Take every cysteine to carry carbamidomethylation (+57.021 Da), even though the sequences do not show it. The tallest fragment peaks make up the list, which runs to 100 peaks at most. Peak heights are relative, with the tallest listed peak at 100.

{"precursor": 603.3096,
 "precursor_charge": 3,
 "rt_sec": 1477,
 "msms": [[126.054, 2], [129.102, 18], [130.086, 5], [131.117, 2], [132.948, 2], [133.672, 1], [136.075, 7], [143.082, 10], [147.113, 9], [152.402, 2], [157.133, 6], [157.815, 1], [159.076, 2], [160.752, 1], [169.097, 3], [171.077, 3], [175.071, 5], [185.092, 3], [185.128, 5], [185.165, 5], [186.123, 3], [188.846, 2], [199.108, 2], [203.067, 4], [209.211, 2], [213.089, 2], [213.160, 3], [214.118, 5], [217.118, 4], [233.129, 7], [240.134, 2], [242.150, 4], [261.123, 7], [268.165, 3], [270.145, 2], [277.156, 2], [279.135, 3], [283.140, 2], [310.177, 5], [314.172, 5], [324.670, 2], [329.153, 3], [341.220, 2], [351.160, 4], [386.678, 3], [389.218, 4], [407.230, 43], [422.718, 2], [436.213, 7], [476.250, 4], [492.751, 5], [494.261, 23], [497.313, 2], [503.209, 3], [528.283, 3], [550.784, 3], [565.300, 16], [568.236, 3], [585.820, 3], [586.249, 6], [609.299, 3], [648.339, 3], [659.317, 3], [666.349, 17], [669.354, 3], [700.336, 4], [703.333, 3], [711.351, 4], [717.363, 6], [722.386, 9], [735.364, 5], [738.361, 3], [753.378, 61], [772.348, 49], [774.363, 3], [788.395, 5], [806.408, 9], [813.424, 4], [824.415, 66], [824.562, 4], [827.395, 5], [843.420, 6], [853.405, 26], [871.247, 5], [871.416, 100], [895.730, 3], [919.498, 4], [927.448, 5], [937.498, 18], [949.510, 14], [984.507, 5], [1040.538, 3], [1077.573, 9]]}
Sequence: DSGDKTPAVIASTASPYK (confident, 99%)
PTMs: none; Monoisotopic mass: 1806.9000 Da; Error: +3.9 ppm; Explained intensity: 76%; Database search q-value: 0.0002; Protein's organism: Anaerostipes caccae; Observed mass: 1806.907 Da; Order taken from the database: D1-S2, G3-K5, T6-P7
Matched peaks: 129.102 is y1-H2O, 130.086 is y1-NH3, 136.075 is Imm-Y, 147.113 is y1, 157.133 is internal IA-CO, 159.076 is internal AS, 169.097 is internal PA, 175.071 is a2, 185.092 is internal SP, 185.128 is internal IA, 185.165 is internal VI-CO, 199.108 is internal TP, 203.067 is b2, 213.160 is internal VI, 233.129 is internal PY-CO, 261.123 is internal PY, 268.165 is internal PAV, 270.145 is internal TPA, 310.177 is y2, 324.670 is y6-H2O²⁺, 351.160 is b7²⁺, 386.678 is b8²⁺, 389.218 is y3-H2O, 407.230 is y3, 436.213 is b9²⁺, 476.250 is y4-H2O, 492.751 is b10²⁺, 494.261 is y4, 503.209 is b5, 565.300 is y5, 586.249 is b6-H2O, 648.339 is y6-H2O, 666.349 is y6, 735.364 is y7-H2O, 753.378 is y7, 772.348 is b8, 806.408 is y8-H2O, 824.415 is y8, 843.420 is a9, 853.405 is b9-H2O, 871.416 is b9, 919.498 is y9-H2O, 937.498 is y9, 984.507 is b10

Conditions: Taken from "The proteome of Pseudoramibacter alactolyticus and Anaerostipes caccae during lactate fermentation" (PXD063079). Species listed for the study: Anaerostipes caccae and Pseudoramibacter alactolyticus. The sample: material: cells; time: mid-exponential phase. Digestion: trypsin. Instrument = Q Exactive; fragmentation = HCD.